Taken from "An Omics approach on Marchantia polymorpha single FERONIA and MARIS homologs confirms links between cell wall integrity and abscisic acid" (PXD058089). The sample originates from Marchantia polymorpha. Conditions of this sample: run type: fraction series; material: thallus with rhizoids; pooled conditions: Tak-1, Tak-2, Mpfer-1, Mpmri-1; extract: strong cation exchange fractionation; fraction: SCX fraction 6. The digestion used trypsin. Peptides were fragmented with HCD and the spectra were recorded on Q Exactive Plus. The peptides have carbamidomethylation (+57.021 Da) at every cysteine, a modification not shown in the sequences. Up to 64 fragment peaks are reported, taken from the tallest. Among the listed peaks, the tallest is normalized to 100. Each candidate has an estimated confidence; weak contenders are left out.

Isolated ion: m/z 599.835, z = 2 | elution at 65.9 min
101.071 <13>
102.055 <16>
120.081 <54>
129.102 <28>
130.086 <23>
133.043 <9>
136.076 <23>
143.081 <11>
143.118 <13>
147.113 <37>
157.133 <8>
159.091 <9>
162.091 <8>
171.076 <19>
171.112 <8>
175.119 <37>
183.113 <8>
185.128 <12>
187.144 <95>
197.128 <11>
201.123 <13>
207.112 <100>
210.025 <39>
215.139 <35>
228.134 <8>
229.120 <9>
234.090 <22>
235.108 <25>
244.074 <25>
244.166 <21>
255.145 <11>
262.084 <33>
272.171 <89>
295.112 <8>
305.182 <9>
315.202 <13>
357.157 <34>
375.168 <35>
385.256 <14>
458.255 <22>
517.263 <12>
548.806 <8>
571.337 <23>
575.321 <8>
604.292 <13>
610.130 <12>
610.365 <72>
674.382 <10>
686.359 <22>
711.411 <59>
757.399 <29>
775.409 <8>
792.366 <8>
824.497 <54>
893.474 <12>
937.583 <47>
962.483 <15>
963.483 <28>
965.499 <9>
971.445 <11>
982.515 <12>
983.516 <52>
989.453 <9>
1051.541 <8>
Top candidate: CTLLTPQPLR (probable, 95%)
Formula: C52H91N15O15S
Intensity explained: 31%
Bonds covered: 7 of 9
Observed mass: 1197.655 Da
Annotation: y1 at 175.12; y3 at 385.26; y5 at 610.37; y6 at 711.41; y7 at 824.50; y8 at 937.58; b2 at 262.08; b3 at 375.17; b6 at 686.36; b2-18 at 244.07; b3-18 at 357.16; a1 at 133.04; a2 at 234.09; imm. Q at 101.07